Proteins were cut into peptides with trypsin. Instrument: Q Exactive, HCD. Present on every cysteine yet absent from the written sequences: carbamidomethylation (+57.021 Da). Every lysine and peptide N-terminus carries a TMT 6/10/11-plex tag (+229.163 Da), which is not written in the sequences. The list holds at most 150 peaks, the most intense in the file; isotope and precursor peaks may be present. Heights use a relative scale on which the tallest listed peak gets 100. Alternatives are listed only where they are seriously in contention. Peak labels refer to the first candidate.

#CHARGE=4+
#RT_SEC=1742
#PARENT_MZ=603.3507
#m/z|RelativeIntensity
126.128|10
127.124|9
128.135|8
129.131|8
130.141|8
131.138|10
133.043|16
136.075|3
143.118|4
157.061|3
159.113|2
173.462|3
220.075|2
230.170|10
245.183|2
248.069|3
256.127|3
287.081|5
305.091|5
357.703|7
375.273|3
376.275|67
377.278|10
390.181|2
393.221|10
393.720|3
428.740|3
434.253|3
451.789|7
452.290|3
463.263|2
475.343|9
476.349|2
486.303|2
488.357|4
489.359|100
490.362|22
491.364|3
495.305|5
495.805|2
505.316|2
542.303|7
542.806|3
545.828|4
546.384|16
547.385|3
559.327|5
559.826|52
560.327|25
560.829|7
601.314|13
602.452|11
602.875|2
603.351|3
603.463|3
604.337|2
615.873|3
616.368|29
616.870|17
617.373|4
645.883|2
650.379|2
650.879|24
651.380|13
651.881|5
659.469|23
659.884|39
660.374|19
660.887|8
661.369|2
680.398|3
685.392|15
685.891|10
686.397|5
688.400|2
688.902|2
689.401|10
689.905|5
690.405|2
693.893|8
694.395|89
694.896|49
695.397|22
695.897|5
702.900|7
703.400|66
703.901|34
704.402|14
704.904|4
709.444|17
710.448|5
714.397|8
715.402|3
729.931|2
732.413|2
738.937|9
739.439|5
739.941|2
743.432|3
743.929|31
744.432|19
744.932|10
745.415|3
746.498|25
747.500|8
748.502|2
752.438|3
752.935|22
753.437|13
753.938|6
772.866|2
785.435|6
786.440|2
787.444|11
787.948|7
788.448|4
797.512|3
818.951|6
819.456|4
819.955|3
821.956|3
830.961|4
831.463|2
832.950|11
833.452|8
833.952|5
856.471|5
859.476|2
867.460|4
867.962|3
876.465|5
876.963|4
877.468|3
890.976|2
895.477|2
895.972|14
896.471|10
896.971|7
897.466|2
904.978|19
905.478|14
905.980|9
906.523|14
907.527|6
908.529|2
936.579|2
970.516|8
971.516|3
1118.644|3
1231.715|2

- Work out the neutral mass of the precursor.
  The expression (m/z − 1.00728) × 4 evaluates to 2409.374 Da.

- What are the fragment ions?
  376.275 y1 +K; 489.359 y2 +L; 245.183 y2 2+; 659.469 y4 +GI; 746.498 y5 +S; 906.523 y6 +C; 451.789 b4 2+; 495.305 b5 2+ +S; 1118.644 b6 +E; 559.826 b6 2+; 616.368 b7 2+ +L; 659.884 b8 2+ +S; 703.400 b9 2+ +S; 752.935 b10 2+ +V; 832.950 b11 2+ +C; 876.465 b12 2+ +S; 904.978 b13 2+ +G; 486.303 b5-H2O 2+; 650.879 b8-H2O 2+; 694.395 b9-H2O 2+; 743.929 b10-H2O 2+; 867.460 b12-H2O 2+; 895.972 b13-H2O 2+; 603.351 p 4+; 220.075 int. CS-CO; 248.069 int. CS; 287.081 int. CSG-H2O; 305.091 int. CSG; 133.043 imm(C(cam)); 230.170 cleaved tag; 126.128 tag reporter; 127.124 tag reporter; 128.135 tag reporter; 129.131 tag reporter; 130.141 tag reporter; 131.138 tag reporter; 377.278 y1 isotope; 452.290 b4 2+ isotope; 490.362 y2 isotope; 491.364 y2 2nd isotope; 495.805 b5 2+ isotope; 560.327 b6 2+ isotope; 560.829 b6 2+ 2nd isotope; 616.870 b7 2+ isotope; 617.373 b7 2+ 2nd isotope; 651.380 b8-H2O 2+ isotope; 651.881 b8-H2O 2+ 2nd isotope; 694.896 b9-H2O 2+ isotope; 695.397 b9-H2O 2+ 2nd isotope; 695.897 b9-H2O 2+ 3rd isotope; 703.901 b9 2+ isotope; 704.402 b9 2+ 2nd isotope; 704.904 b9 2+ 3rd isotope; 744.432 b10-H2O 2+ isotope; 744.932 b10-H2O 2+ 2nd isotope; 747.500 y5 isotope; 748.502 y5 2nd isotope; 753.437 b10 2+ isotope; 753.938 b10 2+ 2nd isotope; 833.452 b11 2+ isotope; 833.952 b11 2+ 2nd isotope; 867.962 b12-H2O 2+ isotope; 876.963 b12 2+ isotope; 877.468 b12 2+ 2nd isotope; 896.471 b13-H2O 2+ isotope; 896.971 b13-H2O 2+ 2nd isotope; 897.466 b13-H2O 2+ 3rd isotope; 905.478 b13 2+ isotope; 905.980 b13 2+ 2nd isotope; 907.527 y6 isotope; 908.529 y6 2nd isotope

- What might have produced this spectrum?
  SKVESELSSVCSGILK (confidence 0.99)

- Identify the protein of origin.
  14-3-3-like protein G-BOX factor 14 lambda (GRF6, P48349), residues 93 to 108; number of other genes with the same peptide: 1.

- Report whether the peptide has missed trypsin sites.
  The number of missed sites is 1: after K2.

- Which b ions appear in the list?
  b4, b5, b6, b7, b8, b9, b10, b11, b12 and b13.

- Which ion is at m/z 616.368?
  The annotation at m/z 616.368 is b7 2+, which stands for the first 7 residues (SKVESEL), charge 2+.